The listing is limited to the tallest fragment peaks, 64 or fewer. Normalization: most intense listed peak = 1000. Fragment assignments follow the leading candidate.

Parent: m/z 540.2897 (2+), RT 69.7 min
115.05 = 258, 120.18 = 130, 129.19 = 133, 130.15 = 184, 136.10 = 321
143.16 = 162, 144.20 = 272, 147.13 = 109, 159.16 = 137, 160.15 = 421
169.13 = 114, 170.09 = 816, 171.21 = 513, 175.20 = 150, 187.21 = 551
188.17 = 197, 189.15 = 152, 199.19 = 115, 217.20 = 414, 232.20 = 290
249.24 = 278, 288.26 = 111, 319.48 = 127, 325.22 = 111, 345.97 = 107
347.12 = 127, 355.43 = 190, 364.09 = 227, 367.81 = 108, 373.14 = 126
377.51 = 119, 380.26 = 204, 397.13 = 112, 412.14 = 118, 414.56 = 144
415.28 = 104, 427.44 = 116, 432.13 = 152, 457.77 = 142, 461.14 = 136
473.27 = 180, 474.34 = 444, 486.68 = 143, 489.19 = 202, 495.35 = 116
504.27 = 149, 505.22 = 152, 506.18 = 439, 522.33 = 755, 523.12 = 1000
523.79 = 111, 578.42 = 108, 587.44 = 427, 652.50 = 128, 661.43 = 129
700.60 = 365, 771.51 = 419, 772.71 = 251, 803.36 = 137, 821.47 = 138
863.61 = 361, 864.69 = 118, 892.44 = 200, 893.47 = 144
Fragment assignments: y1 (175.20); y2 (288.26); y4 (474.34); y5 (587.44); y6 (700.60); y7 (863.61); b2 (217.20); b3 (380.26); b2-H2O (199.19); a5 (578.42); Imm-Y (136.10); y7 isotope (864.69)
Likeliest peptide: SEYLLGEIR
Posterior probability: 0.99
Modified residues: none; Error: -1.0 ppm; Protein's organism: Deinococcus radiodurans; Precursor neutral mass: 1078.565 Da; Residues the ladder does not order: S1-E2, G6-E7

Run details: Proteolytic enzyme: trypsin. Fragmentation = HCD. Fragments were measured at unit resolution, so match them within 0.5 m/z.